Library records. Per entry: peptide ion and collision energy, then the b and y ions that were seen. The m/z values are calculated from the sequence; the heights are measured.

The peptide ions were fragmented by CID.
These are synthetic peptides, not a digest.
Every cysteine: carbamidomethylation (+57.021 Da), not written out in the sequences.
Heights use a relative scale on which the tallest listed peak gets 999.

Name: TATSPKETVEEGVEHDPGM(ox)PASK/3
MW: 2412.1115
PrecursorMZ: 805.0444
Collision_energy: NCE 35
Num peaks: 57
234.145 12 y(2)
274.140 14 b(3)
275.139 4 y(5)²⁺
305.182 22 y(3)
352.176 11 y(7)²⁺
358.185 47 b(7)²⁺
361.172 9 b(4)
402.235 121 y(4)
458.225 66 b(5)
458.243 66 b(9)²⁺
478.219 62 y(9)²⁺
542.740 44 y(10)²⁺
549.270 32 y(5)
586.320 41 b(6)
587.285 45 b(11)²⁺
592.274 17 y(11)²⁺
606.292 45 y(6)
615.796 74 b(12)²⁺
620.785 134 y(12)²⁺
665.330 55 b(13)²⁺
685.306 177 y(13)²⁺
703.344 626 y(7)
715.362 75 b(7)
798.381 18 b(15)²⁺
799.362 11 y(15)²⁺
816.410 15 b(8)
818.371 93 y(8)
849.886 186 y(16)²⁺
855.894 999 b(16)²⁺
904.421 28 b(17)²⁺
914.407 72 y(17)²⁺
915.478 87 b(9)
932.932 88 b(18)²⁺
955.430 156 y(9)
978.454 51 y(18)²⁺
1006.449 233 b(19)²⁺
1026.981 114 y(19)²⁺
1044.521 80 b(10)
1054.976 18 b(20)²⁺
1070.497 123 y(20)²⁺
1084.473 80 y(10)
1090.494 142 b(21)²⁺
1121.021 55 y(21)²⁺
1134.010 52 b(22)²⁺
1156.539 15 y(22)²⁺
1173.563 45 b(11)
1183.541 9 y(11)
1230.585 43 b(12)
1240.563 14 y(12)
1329.653 40 b(13)
1369.605 4 y(13)
1458.696 67 b(14)
1498.648 4 y(14)
1595.755 8 b(15)
1710.782 10 b(16)
1827.807 2 y(17)
1864.856 1 b(18)

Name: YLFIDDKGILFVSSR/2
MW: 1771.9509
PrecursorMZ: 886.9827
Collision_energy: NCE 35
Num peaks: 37
262.151 11 y(2)
277.155 84 b(2)
349.183 81 y(3)
411.248 4 y(7)²⁺
424.223 184 b(3)
448.232 103 b(7)²⁺
448.251 103 y(4)
503.806 49 y(9)²⁺
533.284 8 b(9)²⁺
537.307 38 b(4)
561.319 48 y(10)²⁺
595.320 293 y(5)
618.833 112 y(11)²⁺
652.334 98 b(5)
663.361 10 b(11)²⁺
675.375 218 y(12)²⁺
708.404 429 y(6)
748.909 827 y(13)²⁺
756.411 86 b(13)²⁺
767.361 84 b(6)
799.927 18 b(14)²⁺
805.451 131 y(14)²⁺
821.488 138 y(7)
878.509 999 y(8)
895.456 26 b(7)
952.477 54 b(8)
1006.604 451 y(9)
1065.562 150 b(9)
1121.631 382 y(10)
1178.646 110 b(10)
1236.658 545 y(11)
1325.714 64 b(11)
1349.742 165 y(12)
1424.782 79 b(12)
1496.811 93 y(13)
1511.814 22 b(13)
1598.846 26 b(14)

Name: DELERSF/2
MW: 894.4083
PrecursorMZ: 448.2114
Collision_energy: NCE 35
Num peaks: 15
166.086 60 y(1)
245.077 633 b(2)
253.118 60 y(2)
322.156 5 b(5)²⁺
326.177 75 y(5)²⁺
358.161 178 b(3)
365.672 17 b(6)²⁺
390.698 11 y(6)²⁺
409.219 198 y(3)
487.203 77 b(4)
538.262 585 y(4)
643.305 76 b(5)
651.346 999 y(5)
730.337 107 b(6)
780.389 1 y(6)

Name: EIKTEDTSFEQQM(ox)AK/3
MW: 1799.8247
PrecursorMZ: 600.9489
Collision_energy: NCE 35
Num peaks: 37
183.096 12 y(3)²⁺
186.118 14 b(3)²⁺
218.150 125 y(2)
243.134 27 b(2)
247.126 7 y(4)²⁺
301.163 17 b(5)²⁺
311.155 92 y(5)²⁺
358.677 30 b(6)²⁺
365.185 423 y(3)
371.229 15 b(3)
375.676 378 y(6)²⁺
409.201 30 b(7)²⁺
449.210 999 y(7)²⁺
452.717 109 b(8)²⁺
472.277 41 b(4)
493.244 897 y(4)
526.251 159 b(9)²⁺
543.250 166 y(9)²⁺
590.772 565 b(10)²⁺
621.302 911 y(5)
654.801 383 b(11)²⁺
665.285 16 y(11)²⁺
716.346 72 b(6)
718.831 313 b(12)²⁺
750.345 979 y(6)
779.856 125 y(13)²⁺
792.348 421 b(13)²⁺
817.394 81 b(7)
827.867 284 b(14)²⁺
836.398 31 y(14)²⁺
897.413 281 y(7)
904.426 215 b(8)
984.445 55 y(8)
1051.494 82 b(9)
1085.493 5 y(9)
1180.537 30 b(10)
1308.595 22 b(11)

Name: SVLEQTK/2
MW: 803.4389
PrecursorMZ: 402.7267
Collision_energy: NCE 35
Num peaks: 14
147.113 6 y(1)
187.108 268 b(2)
248.160 9 y(2)
253.134 1 y(4)²⁺
300.192 42 b(3)
309.676 45 y(5)²⁺
359.211 6 y(6)²⁺
376.219 18 y(3)
429.234 10 b(4)
505.262 95 y(4)
557.293 6 b(5)
618.346 999 y(5)
658.341 7 b(6)
717.414 1 y(6)

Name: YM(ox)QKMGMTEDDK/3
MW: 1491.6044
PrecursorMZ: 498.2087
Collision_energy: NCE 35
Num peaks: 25
147.113 40 y(1)
262.140 493 y(2)
284.133 40 b(4)²⁺
304.132 33 y(5)²⁺
311.106 94 b(2)
349.654 30 b(5)²⁺
369.652 38 y(6)²⁺
377.167 47 y(3)
378.164 14 b(6)²⁺
398.163 104 y(7)²⁺
443.685 107 b(7)²⁺
463.683 44 y(8)²⁺
506.209 31 y(4)
527.731 7 y(9)²⁺
558.730 20 b(9)²⁺
567.260 25 b(4)
591.760 248 y(10)²⁺
607.257 342 y(5)
616.243 999 b(10)²⁺
665.278 253 y(11)²⁺
698.300 82 b(5)
755.321 54 b(6)
795.319 100 y(7)
886.362 45 b(7)
1054.454 16 y(9)

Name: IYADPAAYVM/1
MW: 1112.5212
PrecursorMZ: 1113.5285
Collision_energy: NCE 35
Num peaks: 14
348.192 3 b(3)
412.190 27 y(3)
463.219 43 b(4)
483.227 30 y(4)
554.264 8 y(5)
560.271 23 b(5)
631.309 85 b(6)
651.317 239 y(6)
702.346 330 b(7)
766.344 70 y(7)
837.381 46 y(8)
865.409 887 b(8)
964.477 999 b(9)
1000.444 21 y(9)